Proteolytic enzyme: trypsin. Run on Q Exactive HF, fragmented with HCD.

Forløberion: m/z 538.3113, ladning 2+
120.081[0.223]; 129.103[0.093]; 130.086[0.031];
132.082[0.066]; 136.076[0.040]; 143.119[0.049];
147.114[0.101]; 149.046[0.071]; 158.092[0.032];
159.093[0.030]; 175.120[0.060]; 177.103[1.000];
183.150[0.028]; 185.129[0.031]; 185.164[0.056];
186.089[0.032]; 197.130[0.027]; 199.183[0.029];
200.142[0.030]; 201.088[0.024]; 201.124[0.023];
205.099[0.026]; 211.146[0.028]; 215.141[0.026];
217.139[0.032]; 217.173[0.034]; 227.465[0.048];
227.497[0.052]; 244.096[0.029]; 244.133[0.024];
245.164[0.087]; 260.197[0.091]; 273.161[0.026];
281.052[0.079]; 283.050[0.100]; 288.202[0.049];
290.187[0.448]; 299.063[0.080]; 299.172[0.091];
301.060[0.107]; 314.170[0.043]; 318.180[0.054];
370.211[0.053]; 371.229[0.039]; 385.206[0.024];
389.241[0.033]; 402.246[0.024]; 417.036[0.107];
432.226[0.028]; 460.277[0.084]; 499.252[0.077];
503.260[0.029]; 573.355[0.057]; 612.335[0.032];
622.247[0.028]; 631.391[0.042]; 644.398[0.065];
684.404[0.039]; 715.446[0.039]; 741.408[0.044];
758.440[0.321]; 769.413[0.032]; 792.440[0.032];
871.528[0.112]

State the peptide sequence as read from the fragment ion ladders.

Precursor neutral mass is 1074.608 Da (m/z 538.3113, charge state 2+).

The y-ion series, read from the C-terminus, with a start of 19.018 (water plus a proton):
y1 147.114: +128.096 = K
y2 260.197: +113.083 = L/I
y3 389.241: +129.044 = E
y4 460.277: +71.036 = A
y5 573.355: +113.078 = L/I
y6 644.398: +71.043 = A
y7 758.440: +114.042 = N
y8 871.528: +113.088 = L/I
From the last y ion up to MH+: 204.09 = F with the terminal +57.02

b series from the N-terminal end, starting value H+ (1.007):
b1 205.099: +204.092 = F with the terminal +57.02
b2 318.180: +113.081 = L/I
b3 432.226: +114.046 = N
b4 503.260: +71.034 = A

Peptide match [Carbamidomethyl]-FLNALAEIK; calc. mass 1074.607 Da. Telling L from I takes more than these masses.

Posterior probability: 85%
Annotated peaks:
ion	m/z
imm(F)	120.081
y1-H2O	129.103
y1-NH3	130.086
y1	147.114
internal NA-CO	158.092
a1	177.103
internal AL	185.129
internal NA	186.089
internal AE	201.088
b1	205.099
y2	260.197
a2	290.187
internal LNA	299.172
internal LAE	314.170
b2	318.180
internal NALA	370.211
y3-H2O	371.229
internal ALAE	385.206
y3	389.241
b3	432.226
y4	460.277
b4	503.260
y5	573.355
y6	644.398
y7-NH3	741.408
y7	758.440
y8	871.528